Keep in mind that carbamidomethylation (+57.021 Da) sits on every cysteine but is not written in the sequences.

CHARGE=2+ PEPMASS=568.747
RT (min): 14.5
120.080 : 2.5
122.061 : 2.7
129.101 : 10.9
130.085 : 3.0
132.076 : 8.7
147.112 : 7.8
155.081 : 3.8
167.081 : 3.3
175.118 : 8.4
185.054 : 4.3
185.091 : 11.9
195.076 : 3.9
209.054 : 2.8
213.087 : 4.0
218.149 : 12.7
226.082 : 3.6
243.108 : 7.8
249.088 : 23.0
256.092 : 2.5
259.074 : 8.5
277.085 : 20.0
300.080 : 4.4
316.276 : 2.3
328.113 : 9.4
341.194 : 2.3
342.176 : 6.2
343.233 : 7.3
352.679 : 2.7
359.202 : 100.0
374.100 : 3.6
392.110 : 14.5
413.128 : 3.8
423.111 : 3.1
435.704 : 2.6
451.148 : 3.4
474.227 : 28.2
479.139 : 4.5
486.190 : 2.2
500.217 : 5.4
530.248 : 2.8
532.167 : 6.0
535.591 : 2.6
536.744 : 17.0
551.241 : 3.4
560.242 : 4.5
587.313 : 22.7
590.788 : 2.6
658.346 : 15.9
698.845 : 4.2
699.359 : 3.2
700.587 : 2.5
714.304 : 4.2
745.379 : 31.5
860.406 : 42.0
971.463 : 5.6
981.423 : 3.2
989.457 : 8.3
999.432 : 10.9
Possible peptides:
  M[+15.9949]EDSAIDPSR: 99%
Mods: oxidation on M1
Elemental formula: C44H73N13O20S
Monoisotopic mass: 1135.4816 Da
Explained intensity: 71%
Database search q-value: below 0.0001
Organism: Caenorhabditis elegans
Order not shown by the fragments: P8-S9
Ions assigned: 167.081 internal PS-H2O, 175.118 y1, 185.091 internal PS, 213.087 b2-CH4SO, 249.088 a2, 259.074 b2-H2O, 277.085 b2, 328.113 b3-CH4SO, 341.194 y3-H2O, 342.176 y3-NH3, 359.202 y3, 374.100 b3-H2O, 392.110 b3, 451.148 a4, 474.227 y4, 479.139 b4, 532.167 b5-H2O, 536.744 p-CH4SO²⁺, 587.313 y5, 658.346 y6, 745.379 y7, 860.406 y8, 989.457 y9

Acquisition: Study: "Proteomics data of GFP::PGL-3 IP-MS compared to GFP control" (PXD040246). This one is from Caenorhabditis elegans. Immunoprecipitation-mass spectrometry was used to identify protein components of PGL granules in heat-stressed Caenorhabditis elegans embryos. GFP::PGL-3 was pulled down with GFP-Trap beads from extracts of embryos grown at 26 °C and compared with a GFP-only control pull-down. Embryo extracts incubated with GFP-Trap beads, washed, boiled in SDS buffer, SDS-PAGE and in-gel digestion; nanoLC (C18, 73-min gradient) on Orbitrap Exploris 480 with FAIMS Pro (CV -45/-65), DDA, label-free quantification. Experimental condition: material: embryos; treatment: heat stress (26 °C); extract: GFP-Trap immunoprecipitation. Digestion of the proteins employed trypsin. Fragment spectra were generated by HCD and measured on Orbitrap Exploris 480.